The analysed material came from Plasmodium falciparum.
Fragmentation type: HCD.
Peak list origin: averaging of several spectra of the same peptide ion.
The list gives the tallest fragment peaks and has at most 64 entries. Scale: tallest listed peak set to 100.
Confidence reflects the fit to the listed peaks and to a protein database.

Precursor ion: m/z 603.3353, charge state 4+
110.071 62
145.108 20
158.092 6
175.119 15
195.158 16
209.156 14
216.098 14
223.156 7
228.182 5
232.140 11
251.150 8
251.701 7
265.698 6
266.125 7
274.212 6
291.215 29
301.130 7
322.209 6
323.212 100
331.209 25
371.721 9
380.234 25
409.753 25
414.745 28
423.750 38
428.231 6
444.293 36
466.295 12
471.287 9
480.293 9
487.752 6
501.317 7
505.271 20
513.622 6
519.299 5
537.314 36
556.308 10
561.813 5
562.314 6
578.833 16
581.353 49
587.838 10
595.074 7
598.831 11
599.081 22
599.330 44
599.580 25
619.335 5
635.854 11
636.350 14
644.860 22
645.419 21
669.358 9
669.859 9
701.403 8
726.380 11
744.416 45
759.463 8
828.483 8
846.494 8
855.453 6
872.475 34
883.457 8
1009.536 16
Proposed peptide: [iTRAQ4plex]-K[iTRAQ4plex]IDNSLNTNIHQYHIVGR, probability 0.99
Calculated mass: 2409.3121 Da; Bond coverage: 17 of 17; Order not fixed by the main ion series: none
Peak assignments:
110.07  immonium H
145.11  whole tag
158.09  y(1)-NH3
175.12  y(1)
209.16  b(1)^2
216.10  internal NT
223.16  internal IH-CO
232.14  y(2)
251.15  internal IH
265.70  b(2)^2
266.13  internal HQ
301.13  internal YH
323.21  b(3)^2
331.21  y(3)
371.72  b(4)-NH3^2
380.23  b(4)^2
414.75  b(5)-H2O^2
423.75  b(5)^2
428.23  y(7)-NH3^2
444.29  y(4)
471.29  b(6)-H2O^2
480.29  b(6)^2
505.27  y(8)^2
513.62  b(11)^3
537.31  b(7)^2
556.31  b(12)^3
561.81  y(9)^2
562.31  y(9)^2 iso1
578.83  b(8)-H2O^2
581.35  y(5)
587.84  b(8)^2
598.83  parent-H2O^4
599.08  parent-NH3^4
599.33  parent-NH3^4 iso1
599.58  parent-NH3^4 iso2
635.85  b(9)-H2O^2
636.35  b(9)-NH3^2
644.86  b(9)^2
645.42  b(3)
669.36  y(11)^2
669.86  y(11)^2 iso1
701.40  b(10)^2
726.38  y(12)^2
744.42  y(6)
759.46  b(4)
828.48  b(5)-H2O
846.49  b(5)
855.45  y(7)-NH3
872.48  y(7)
883.46  y(15)^2
1009.54  y(8)